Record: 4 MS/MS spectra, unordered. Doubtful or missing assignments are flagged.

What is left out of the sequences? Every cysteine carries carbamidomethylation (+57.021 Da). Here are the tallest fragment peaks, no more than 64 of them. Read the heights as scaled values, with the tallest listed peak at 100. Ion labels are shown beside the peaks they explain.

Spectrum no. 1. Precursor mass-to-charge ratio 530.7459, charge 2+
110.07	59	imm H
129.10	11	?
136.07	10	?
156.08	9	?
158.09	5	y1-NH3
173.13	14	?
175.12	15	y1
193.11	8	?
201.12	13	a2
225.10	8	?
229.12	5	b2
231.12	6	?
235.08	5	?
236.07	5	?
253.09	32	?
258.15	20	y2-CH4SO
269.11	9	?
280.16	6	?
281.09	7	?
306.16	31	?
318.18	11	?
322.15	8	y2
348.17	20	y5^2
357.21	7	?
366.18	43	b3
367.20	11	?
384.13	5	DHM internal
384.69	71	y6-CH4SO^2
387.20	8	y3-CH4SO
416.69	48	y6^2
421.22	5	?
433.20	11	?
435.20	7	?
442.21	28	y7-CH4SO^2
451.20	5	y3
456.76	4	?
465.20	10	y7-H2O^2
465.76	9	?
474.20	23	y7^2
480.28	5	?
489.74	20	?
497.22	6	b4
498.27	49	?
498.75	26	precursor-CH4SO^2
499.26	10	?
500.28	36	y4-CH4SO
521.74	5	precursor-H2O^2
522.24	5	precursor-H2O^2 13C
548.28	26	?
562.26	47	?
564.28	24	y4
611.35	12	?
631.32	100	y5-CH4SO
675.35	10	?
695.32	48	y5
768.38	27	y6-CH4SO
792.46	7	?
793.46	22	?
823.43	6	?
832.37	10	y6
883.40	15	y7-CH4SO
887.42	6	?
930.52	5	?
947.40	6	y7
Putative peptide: IDHMLEM[Oxidation]R (likely, 80%); alternatively IDHM[Oxidation]LEMR (long shot, 15%)
Same sequence; the site is what is uncertain.

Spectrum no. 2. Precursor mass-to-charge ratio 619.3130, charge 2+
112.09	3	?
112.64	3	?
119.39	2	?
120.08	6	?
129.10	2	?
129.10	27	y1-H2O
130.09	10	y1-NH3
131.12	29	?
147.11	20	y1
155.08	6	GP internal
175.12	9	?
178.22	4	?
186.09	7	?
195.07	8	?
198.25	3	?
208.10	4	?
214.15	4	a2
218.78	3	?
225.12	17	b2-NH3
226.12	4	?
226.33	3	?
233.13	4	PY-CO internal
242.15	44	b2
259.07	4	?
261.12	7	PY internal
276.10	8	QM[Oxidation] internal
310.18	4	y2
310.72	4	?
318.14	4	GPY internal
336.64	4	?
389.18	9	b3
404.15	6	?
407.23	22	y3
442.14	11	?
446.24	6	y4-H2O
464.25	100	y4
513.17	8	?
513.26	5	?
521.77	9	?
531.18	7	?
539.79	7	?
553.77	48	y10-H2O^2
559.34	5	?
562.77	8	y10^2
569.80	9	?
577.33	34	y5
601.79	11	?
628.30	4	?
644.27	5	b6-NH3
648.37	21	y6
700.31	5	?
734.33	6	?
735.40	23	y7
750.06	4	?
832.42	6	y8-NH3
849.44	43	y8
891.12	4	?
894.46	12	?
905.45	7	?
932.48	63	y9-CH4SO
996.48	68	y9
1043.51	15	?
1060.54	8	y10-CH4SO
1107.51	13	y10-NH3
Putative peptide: IQM[Oxidation]NSAIGPYK (near certain, 99%)
Bonds covered: 10 of 10 | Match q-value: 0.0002

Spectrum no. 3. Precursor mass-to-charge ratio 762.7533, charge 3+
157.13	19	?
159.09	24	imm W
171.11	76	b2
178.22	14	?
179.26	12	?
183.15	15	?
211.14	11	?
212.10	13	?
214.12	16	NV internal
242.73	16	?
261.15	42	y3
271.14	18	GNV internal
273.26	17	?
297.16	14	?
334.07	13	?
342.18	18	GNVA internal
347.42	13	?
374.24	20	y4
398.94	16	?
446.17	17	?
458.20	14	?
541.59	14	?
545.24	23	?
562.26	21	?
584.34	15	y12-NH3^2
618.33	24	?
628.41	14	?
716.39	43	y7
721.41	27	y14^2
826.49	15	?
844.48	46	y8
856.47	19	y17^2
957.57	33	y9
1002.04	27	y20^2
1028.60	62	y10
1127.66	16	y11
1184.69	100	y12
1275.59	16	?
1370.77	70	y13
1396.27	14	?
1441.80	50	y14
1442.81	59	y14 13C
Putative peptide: VAISGFGNVAWGVALKVNELGGK (near certain, 99%)
Bonds covered: 13 of 22 | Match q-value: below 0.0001

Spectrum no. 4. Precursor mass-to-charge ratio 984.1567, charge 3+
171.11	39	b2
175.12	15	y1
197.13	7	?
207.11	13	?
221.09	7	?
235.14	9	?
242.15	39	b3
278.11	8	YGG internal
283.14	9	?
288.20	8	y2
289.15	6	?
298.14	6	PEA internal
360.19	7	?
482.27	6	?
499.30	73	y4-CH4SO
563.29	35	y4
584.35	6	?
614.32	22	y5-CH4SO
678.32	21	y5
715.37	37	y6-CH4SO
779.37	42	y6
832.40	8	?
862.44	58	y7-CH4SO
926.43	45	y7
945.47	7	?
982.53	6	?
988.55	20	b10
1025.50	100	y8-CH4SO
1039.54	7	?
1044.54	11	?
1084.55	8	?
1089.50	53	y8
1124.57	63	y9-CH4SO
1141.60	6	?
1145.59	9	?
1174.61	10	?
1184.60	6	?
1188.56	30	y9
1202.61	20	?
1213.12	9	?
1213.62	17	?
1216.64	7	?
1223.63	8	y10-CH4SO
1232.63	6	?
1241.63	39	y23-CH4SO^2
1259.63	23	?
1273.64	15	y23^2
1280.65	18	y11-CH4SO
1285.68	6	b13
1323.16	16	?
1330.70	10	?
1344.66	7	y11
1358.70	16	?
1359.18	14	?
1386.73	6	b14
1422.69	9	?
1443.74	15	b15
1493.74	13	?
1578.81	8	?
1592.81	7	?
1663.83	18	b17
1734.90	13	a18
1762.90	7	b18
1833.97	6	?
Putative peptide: GLAYGGSLIRPEATGYGVVYFTDQM[Oxidation]LR (near certain, 99%)
Bonds covered: 17 of 26 | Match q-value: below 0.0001

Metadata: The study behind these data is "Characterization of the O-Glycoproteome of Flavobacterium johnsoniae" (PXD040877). The sample was obtained from Flavobacterium johnsoniae UW101. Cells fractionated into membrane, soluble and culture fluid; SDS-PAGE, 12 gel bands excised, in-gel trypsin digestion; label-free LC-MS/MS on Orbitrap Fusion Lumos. Sample conditions: strain: UW101; material: soluble fraction; extract: SDS-PAGE gel bands, trypsin digest. Protease for the digest: trypsin. The peptides were measured on Orbitrap Fusion Lumos.